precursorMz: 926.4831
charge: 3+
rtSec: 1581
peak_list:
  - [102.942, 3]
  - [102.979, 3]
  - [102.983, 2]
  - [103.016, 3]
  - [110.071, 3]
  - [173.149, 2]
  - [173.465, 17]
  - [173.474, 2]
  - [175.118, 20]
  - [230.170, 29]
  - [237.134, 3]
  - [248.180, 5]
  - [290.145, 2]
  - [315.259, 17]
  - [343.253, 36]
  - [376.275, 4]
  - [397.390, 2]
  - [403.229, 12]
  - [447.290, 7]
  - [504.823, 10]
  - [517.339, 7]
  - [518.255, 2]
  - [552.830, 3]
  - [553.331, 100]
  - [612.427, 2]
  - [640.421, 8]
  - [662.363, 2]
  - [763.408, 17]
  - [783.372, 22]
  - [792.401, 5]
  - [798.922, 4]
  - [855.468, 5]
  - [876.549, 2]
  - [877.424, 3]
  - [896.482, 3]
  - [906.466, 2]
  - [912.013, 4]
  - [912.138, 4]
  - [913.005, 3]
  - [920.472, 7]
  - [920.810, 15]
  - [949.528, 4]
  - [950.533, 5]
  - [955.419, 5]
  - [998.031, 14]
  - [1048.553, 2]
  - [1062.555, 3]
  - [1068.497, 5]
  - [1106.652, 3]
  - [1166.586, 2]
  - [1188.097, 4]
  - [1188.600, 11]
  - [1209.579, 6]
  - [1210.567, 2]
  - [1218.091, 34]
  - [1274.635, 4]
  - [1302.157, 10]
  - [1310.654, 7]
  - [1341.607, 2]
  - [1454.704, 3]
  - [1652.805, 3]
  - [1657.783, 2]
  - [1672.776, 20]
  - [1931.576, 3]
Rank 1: (+229.16)-LPTVPRPN(+0.98)MSIC(+57.02)ILGDQHDIDR 99%
Chemical formula: C116[13C]4H198N33[15N]O37S2
Calculated monoisotopic mass: 2776.4203 Da
Error: +2.6 ppm
Cleavages seen: 14 of 21
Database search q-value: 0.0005
Protein: Ribosomal protein (CTHT_0023560, G0S4Z9)
Species: Chaetomium thermophilum
Precursor neutral mass: 2776.427 Da
Order taken from the database: P2-V4, P5-R6, P7-N8, M9-S10, G15-D16, Q17-H18
Peak assignments: imm H 110.071, y1 175.118, tag ion 230.170, y2 290.145, a1 315.259, b1 343.253, y3 403.229, b6^2 447.290, y4 518.255, b8^2 553.331, a4 612.427, b4 640.421, b10^2 662.363, y6 783.372, b12^2 798.922, b13^2 855.468, b6-NH3 876.549, b14^2 912.013, p-H2O^3 920.472, p-NH3^3 920.810, y8 955.419, b16^2 998.031, y9 1068.497, b19^2 1188.097, b19^2 13C 1188.600, y21-NH3^2 1209.579, y21^2 1218.091, b21^2 1302.157, y11 1341.607, y12 1454.704, y14 1672.776

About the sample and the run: The biological material was derived from Thermochaetoides thermophila. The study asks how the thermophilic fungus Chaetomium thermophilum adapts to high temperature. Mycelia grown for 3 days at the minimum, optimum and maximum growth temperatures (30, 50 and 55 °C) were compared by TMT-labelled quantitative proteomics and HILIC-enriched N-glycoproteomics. Conditions of this sample: strain: CGMCC 3.17990; material: mycelium; medium: CCM medium; time: 3 days growth; temperature: 30, 50 and 55 °C mixed in one TMT set; fraction: 6. The digest was prepared with trypsin. Instrument and fragmentation method: Q Exactive Plus, HCD.